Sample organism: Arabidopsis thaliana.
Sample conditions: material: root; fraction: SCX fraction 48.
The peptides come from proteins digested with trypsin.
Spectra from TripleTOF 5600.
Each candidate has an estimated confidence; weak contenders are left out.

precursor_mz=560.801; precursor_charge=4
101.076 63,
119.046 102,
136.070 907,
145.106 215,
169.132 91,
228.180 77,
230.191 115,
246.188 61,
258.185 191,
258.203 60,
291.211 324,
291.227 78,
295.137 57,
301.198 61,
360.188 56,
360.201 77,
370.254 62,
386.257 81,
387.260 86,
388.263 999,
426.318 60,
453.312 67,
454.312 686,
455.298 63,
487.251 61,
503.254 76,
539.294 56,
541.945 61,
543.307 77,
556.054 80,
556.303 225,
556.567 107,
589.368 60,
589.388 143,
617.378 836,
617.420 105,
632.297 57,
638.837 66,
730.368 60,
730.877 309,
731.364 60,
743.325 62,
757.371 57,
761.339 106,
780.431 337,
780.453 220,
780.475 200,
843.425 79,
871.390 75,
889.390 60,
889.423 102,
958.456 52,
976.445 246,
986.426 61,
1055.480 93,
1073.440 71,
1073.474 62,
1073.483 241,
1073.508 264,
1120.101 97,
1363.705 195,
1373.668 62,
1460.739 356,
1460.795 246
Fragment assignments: 291.211 [y1 +K[iTRAQ4plex]] | 388.263 [y2 +P] | 638.837 [y8(2+)] | 1363.705 [y9 +S] | 1460.739 [y10 +P] | 730.877 [y10(2+)] | 541.945 [y11(3+) +Y] | 454.312 [b3 +[iTRAQ4plex]-LPV] | 617.378 [b4 +Y] | 780.431 [b5 +Y] | 370.254 [y2-18] | 426.318 [a3] | 556.303 [prec-18(4+)] | 503.254 [K[iTRAQ4plex]DD internal] | 632.297 [EK[iTRAQ4plex]DD internal] | 843.425 [PSQEEK[iTRAQ4plex] internal]
Possible peptides: {"[iTRAQ4plex]-LPVYYPSQEEK[iTRAQ4plex]DDPK[iTRAQ4plex]": "99%"}
Elemental formula: C94[13C]9H158N21[15N]3O31
Calculated mass: 2239.1738 Da
Intensity explained: 45%
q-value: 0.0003
Neutral mass: 2239.175 Da